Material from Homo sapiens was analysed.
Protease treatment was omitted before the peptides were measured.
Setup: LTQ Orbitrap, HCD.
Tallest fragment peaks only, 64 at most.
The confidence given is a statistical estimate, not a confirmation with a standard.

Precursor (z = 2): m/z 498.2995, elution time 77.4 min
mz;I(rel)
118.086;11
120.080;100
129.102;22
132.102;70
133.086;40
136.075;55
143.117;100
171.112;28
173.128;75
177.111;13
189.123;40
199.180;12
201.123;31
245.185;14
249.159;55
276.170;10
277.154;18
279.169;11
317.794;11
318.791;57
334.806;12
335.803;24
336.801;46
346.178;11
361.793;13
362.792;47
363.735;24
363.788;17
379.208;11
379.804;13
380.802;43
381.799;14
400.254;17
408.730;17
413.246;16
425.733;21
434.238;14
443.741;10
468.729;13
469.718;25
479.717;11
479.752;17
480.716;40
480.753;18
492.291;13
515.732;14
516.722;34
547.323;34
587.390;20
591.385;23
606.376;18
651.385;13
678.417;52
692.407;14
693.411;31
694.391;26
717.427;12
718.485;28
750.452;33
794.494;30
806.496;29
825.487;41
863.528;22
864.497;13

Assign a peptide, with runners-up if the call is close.
  GLFSAKLFL (confident)

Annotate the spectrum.
132.10 is y1 +L, 279.17 is y2 +F, 591.39 is y5 +AKL, 678.42 is y6 +S, 825.49 is y7 +F, 413.25 is y7^2+, 171.11 is b2 +GL, 717.43 is b7, 864.50 is b8 +F, 143.12 is a2, 400.25 is internal SAKL, 434.24 is internal FSAK, 120.08 is immonium F

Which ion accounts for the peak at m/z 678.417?
The peak at m/z 678.417 is y6: the last 6 residues (SAKLFL), charge 1+.

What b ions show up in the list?
b2, b7 and b8.